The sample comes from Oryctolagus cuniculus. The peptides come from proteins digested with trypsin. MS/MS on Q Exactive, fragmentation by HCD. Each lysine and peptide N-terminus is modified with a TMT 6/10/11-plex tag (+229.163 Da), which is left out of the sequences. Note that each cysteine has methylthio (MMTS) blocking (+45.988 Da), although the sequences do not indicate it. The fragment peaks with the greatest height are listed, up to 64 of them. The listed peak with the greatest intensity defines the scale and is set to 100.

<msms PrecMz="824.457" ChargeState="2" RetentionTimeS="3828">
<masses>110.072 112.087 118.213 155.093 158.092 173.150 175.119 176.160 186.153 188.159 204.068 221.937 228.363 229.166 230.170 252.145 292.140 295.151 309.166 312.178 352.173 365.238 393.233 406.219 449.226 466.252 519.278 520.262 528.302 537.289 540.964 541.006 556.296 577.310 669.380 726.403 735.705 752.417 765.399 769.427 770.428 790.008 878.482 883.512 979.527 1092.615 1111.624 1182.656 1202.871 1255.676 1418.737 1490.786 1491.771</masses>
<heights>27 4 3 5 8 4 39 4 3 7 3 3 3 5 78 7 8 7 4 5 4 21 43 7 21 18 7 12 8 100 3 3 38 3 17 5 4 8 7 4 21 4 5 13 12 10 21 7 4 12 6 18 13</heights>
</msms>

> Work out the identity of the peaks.
175.119  y1 +R
312.178  y2 +H
466.252  y4 +PG
537.289  y5 +A
765.399  y7 +ID
878.482  y8 +I
979.527  y9 +T
1092.615  y10 +I
1255.676  y11 +Y
393.233  b1 +Y
556.296  b2 +Y
669.380  b3 +I
770.428  b4 +T
883.512  b5 +I
1111.624  b7 +ID
1182.656  b8 +A
158.092  y1-NH3
295.151  y2-NH3
352.173  y3-NH3
449.226  y4-NH3
520.262  y5-NH3
752.417  b4-H2O
365.238  a1
528.302  a2
292.140  internal-PGH
110.072  imm H
112.087  imm R-NH3
230.170  cleaved tag

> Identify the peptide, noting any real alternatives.
YYITIIDAPGHR 0.99

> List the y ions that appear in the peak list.
y1, y2, y4, y5, y7, y8, y9, y10 and y11.

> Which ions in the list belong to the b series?
b1, b2, b3, b4, b5, b7 and b8.

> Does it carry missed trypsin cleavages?
None.